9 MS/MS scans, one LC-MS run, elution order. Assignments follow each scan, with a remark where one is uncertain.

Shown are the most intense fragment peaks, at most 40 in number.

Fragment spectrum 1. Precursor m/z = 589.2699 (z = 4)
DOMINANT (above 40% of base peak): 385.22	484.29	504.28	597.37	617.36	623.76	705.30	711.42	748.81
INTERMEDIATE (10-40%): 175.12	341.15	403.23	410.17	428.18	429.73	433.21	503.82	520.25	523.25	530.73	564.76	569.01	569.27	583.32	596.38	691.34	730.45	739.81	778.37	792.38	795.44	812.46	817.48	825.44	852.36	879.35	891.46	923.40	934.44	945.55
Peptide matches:
1. RIDVINM[+15.9949]SYGEHANW[+31.9898]SNSGR - 90%
PTMs: oxidation on M7 and dioxidation on W15
Theoretical neutral mass: 2353.0506 Da
Error: -0.0 ppm
Intensity explained: 53%
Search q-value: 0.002
Source protein: Tripeptidyl-peptidase 2 (TppII, Q9V6K1)
Observed mass: 2353.050 Da
Residues whose order the peaks leave open: R1-D3, G10-E11, N14-W15, N17-G19
Assignments:
y(1)	175.12
b(3)	385.22
b(7)^2+	429.73
y(4)	433.21
b(4)	484.29
y(5)	520.25
y(9)^2+	530.73
b(5)	597.37
y(11)^2+	623.76
y(12)^2+	705.30
b(6)	711.42
y(13)-H2O^2+	739.81
y(13)^2+	748.81
y(7)	852.36
y(15)^2+	879.35
y(8)	923.40

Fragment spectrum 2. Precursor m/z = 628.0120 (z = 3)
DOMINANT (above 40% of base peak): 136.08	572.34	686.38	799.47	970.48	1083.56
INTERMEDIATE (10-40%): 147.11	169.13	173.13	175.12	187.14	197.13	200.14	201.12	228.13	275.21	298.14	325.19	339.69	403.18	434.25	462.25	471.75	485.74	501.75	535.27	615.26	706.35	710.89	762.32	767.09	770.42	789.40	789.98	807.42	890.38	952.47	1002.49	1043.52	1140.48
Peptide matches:
1. [+26.0157]-VAQHPFTYILNPAEKK - 85%
PTMs: an acetaldehyde adduct on the N-terminus
Theoretical neutral mass: 1881.0149 Da
Error: -0.4 ppm
Intensity explained: 67%
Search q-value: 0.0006
Source protein: Tripeptidyl-peptidase 2 (TppII, Q9V6K1)
Observed mass: 1881.014 Da
Residues whose order the peaks leave open: V1-A2, P5-T7, P12-E14
Assignments:
Y immonium	136.08
y(1)	147.11
a(2)	169.13
b(2)	197.13
int LN-CO	200.14
int LN	228.13
y(2)	275.21
int PAE	298.14
b(3)	325.19
a(4)	434.25
b(4)	462.25
b(8)^2+	485.74
y(5)	572.34
y(6)	686.38
y(12)^2+	710.89
y(13)-H2O^2+	770.42
b(7)-H2O	789.40
y(7)	799.47
b(7)	807.42
b(8)-H2O	952.47
b(8)	970.48
b(9)	1083.56

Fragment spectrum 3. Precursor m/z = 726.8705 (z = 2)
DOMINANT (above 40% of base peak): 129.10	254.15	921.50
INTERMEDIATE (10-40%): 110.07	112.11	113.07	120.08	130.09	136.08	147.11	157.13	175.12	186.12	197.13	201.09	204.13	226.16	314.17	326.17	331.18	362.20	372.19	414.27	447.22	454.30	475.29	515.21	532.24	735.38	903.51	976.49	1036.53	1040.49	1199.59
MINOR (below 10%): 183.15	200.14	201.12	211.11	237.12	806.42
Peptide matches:
1. [+26.0157]-INYDPSYVITNK - 65%
Observed mass: 1451.726 Da
Assignments:
a(1)	112.11
y(1)-H2O	129.10
y(1)-NH3	130.09
Y immonium	136.08
y(1)	147.11
a(2)	226.16
b(2)-NH3	237.12
b(2)	254.15
y(3)	362.20
int PSYV	447.22
y(4)	475.29
b(4)-NH3	515.21
b(4)	532.24
y(8)	921.50
y(9)	1036.53
y(10)	1199.59

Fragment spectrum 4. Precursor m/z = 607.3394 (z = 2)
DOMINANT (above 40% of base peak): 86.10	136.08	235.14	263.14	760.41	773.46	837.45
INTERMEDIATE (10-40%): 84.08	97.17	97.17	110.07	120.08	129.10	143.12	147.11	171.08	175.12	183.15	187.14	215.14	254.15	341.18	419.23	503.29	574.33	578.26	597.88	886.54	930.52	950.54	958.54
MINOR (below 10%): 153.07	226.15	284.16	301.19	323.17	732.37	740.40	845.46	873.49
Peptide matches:
1. [+42.0106]-AGLGLWASQIR - 75%
Observed mass: 1212.664 Da
Assignments:
L/I immonium	86.10
b(2)-H2O	153.07
b(2)	171.08
y(1)	175.12
b(3)	284.16
b(4)-H2O	323.17
b(4)	341.18
y(4)	503.29
y(5)	574.33
y(6)	760.41
y(7)	873.49
y(8)	930.52

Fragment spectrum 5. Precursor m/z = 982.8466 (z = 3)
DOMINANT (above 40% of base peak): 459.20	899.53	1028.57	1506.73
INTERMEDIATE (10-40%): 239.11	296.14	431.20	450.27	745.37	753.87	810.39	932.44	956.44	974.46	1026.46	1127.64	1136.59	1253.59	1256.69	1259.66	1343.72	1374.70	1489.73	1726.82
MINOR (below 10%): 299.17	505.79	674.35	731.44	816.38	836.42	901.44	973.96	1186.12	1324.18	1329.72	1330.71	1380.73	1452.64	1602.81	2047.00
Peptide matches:
1. GQLEFVTDRQSIDISEVEPASEIVKR with an M+1 precursor - 99%
PTMs: none
Theoretical neutral mass: 2944.5142 Da
Intensity explained: 51%
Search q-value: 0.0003
Source protein: Glutamate synthase [NADH] (Glts, M9NFH8)
Observed mass: 2945.518 Da (M+1 peak)
Residues whose order the peaks leave open: G1-Q2, T7-I12, P19-A20, S21-R26
Assignments:
b(3)	299.17
y(8)^2+	450.27
y(9)-H2O^2+	505.79
b(6)	674.35
y(6)	731.44
b(13)^2+	745.37
b(15)-H2O^2+	836.42
y(8)	899.53
y(9)	1028.57
y(10)	1127.64
y(20)^2+	1136.59
y(21)^2+	1186.12
y(11)	1256.69
y(22)^2+	1259.66
y(23)^2+	1324.18
y(12)	1343.72
b(12)	1374.70
y(24)^2+	1380.73
b(13)	1489.73
b(14)	1602.81
b(18)	2047.00

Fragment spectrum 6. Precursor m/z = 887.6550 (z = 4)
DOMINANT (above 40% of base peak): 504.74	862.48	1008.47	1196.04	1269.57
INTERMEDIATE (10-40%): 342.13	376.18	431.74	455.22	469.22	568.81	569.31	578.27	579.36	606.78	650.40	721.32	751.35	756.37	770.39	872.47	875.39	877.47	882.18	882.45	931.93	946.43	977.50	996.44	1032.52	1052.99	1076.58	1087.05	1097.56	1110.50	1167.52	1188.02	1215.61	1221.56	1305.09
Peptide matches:
1. HRLNDDWAFGNDLESRPWDFQAEEC[+125.0477]TLR with an M+2 precursor - 90%
PTMs: N-ethylmaleimide on C25
Theoretical neutral mass: 3544.5855 Da
Intensity explained: 60%
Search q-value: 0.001
Source protein: AT25231p (Strip, Q8IRD5)
Observed mass: 3546.591 Da (M+2 peak)
Residues whose order the peaks leave open: H1-D6, S15-D19, F20-Q21, E23-R28
Assignments:
b(6)^2+	376.18
b(7)^2+	469.22
b(8)^2+	504.74
b(9)^2+	578.27
b(10)^2+	606.78
b(12)^2+	721.32
b(6)	751.35
y(6)	875.39
y(14)^2+	931.93
y(7)	946.43
y(15)^2+	996.44
b(8)	1008.47
y(16)^2+	1052.99
y(17)^2+	1110.50
y(18)^2+	1167.52
y(19)^2+	1196.04
y(9)	1221.56
y(20)^2+	1269.57
y(21)^2+	1305.09

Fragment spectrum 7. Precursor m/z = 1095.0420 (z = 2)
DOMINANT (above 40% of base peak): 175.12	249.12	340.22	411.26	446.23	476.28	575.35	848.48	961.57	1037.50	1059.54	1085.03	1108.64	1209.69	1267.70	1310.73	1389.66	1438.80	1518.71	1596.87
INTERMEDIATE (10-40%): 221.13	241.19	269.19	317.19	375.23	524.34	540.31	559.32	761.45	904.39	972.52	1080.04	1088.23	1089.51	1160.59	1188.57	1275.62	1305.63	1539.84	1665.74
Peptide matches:
1. [+42.0106]-LIAALM[+15.9949]ENDTSGDQLLEAAR - 80%
Observed mass: 2188.069 Da
Assignments:
y(1)	175.12
a(2)	241.19
b(2)	269.19
y(3)	317.19
b(3)	340.22
b(4)	411.26
y(4)	446.23
b(5)	524.34
y(5)	559.32
y(9)	972.52
y(10)	1059.54
y(11)	1160.59
y(12)	1275.62
y(13)	1389.66
y(14)	1518.71
y(15)	1665.74

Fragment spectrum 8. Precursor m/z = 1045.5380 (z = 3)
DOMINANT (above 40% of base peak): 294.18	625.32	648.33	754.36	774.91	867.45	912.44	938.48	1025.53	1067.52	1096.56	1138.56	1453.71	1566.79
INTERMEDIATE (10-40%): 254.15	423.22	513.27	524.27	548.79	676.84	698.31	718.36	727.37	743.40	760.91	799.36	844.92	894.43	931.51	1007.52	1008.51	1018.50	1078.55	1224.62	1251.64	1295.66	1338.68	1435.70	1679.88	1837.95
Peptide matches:
1. SPQQQETLIAQAGTLLDSLAEALETTEFK with an M+2 precursor - 99%
PTMs: none
Theoretical neutral mass: 3131.5874 Da
Intensity explained: 68%
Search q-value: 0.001
Source protein: Crossveinless d (cv-d, Q9VF24)
Observed mass: 3133.592 Da (M+2 peak)
Residues whose order the peaks leave open: S1-E6, G13-D17, F28-K29
Assignments:
y(2)	294.18
y(3)	423.22
y(4)	524.27
y(5)	625.32
b(6)	698.31
y(6)	754.36
b(7)	799.36
y(7)	867.45
b(8)-H2O	894.43
b(8)	912.44
y(8)	938.48
b(9)-H2O	1007.52
b(9)-NH3	1008.51
b(9)	1025.53
y(9)	1067.52
b(10)-H2O	1078.55
b(10)	1096.56
y(10)	1138.56
b(11)	1224.62
y(11)	1251.64
b(12)	1295.66
y(12)	1338.68
p^2+	1566.79
y(17)	1837.95

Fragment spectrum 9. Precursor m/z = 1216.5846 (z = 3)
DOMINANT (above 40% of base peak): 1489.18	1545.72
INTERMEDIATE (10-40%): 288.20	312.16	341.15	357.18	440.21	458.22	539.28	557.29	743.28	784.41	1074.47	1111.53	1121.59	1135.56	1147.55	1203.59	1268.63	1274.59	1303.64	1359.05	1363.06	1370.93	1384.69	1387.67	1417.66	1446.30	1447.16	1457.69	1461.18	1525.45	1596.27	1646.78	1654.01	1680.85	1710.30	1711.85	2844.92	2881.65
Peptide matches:
1. VQETVLGSC[+125.0477]AELAEEFLESVLSLAHDSNM[+15.9949]EVR with an M+1 precursor - 85%
PTMs: N-ethylmaleimide on C9 and oxidation on M29
Theoretical neutral mass: 3645.7178 Da
Intensity explained: 39%
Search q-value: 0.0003
Source protein: Symplekin (Sym, Q8MSU4)
Observed mass: 3646.732 Da (M+1 peak)
Residues whose order the peaks leave open: V1-Q2, G7-V20, S22-L23, A24-R32
Assignments:
b(3)	357.18
b(4)-H2O	440.21
b(4)	458.22
b(5)-H2O	539.28
b(5)	557.29
y(9)	1074.47
y(11)	1274.59
y(12)	1387.67
y(26)^2+	1489.18
y(27)^2+	1545.72
y(30)^2+	1710.30

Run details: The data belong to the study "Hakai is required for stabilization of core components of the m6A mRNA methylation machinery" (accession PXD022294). The sample was taken from Drosophila melanogaster. The digest was prepared with trypsin. Instrument: Q Exactive Plus; fragmentation: HCD.